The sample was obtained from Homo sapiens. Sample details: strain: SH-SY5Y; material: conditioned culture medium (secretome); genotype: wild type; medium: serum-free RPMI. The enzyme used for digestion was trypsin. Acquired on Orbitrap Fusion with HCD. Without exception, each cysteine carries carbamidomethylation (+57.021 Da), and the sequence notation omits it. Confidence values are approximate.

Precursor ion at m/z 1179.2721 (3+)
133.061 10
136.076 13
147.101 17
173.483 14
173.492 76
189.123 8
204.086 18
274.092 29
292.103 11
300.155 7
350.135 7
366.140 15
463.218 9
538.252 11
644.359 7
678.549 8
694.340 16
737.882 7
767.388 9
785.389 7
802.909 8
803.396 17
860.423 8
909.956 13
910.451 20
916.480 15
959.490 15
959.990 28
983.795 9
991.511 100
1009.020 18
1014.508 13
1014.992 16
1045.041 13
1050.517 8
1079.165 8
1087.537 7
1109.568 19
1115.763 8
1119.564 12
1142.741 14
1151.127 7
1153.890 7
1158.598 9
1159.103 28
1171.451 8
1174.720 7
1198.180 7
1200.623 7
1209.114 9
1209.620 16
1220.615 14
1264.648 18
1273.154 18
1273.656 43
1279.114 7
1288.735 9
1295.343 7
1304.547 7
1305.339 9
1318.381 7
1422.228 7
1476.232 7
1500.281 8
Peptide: LIHEQDLEWLQQADVVVAEVTQPSLGVGYELG, probability 0.90
Modified residues: none; Formula: C159H247N39O52; Calculated monoisotopic mass: 3534.7882 Da; Precursor error: +1.8 ppm; Matched intensity: 46%; Bond coverage: 12 of 31; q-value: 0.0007; Specificity: one end was not made by the enzyme
Ions assigned:
133.061 10 none
136.076 13 immonium Y
147.101 17 none
173.483 14 none
173.492 76 none
189.123 8 y2
204.086 18 none
274.092 29 none
292.103 11 none
300.155 7 y3-H2O
350.135 7 internal GYE
366.140 15 none
463.218 9 y4-H2O
538.252 11 y5
644.359 7 none
678.549 8 none
694.340 16 y7
737.882 7 none
767.388 9 b12++
785.389 7 none
802.909 8 b13++
803.396 17 none
860.423 8 b14++
909.956 13 b15++
910.451 20 b15++ 13C
916.480 15 none
959.490 15 b16++
959.990 28 b16++ 13C
983.795 9 none
991.511 100 y10
1009.020 18 b17++
1014.508 13 none
1014.992 16 none
1045.041 13 none
1050.517 8 none
1079.165 8 none
1087.537 7 none
1109.568 19 none
1115.763 8 none
1119.564 12 y11
1142.741 14 none
1151.127 7 none
1153.890 7 none
1158.598 9 b20++
1159.103 28 none
1171.451 8 none
1174.720 7 none
1198.180 7 none
1200.623 7 none
1209.114 9 b21++
1209.620 16 b21++ 13C
1220.615 14 y12
1264.648 18 b22-NH3++
1273.154 18 b22++
1273.656 43 b22++ 13C
1279.114 7 none
1288.735 9 none
1295.343 7 none
1304.547 7 none
1305.339 9 none
1318.381 7 none
1422.228 7 none
1476.232 7 none
1500.281 8 none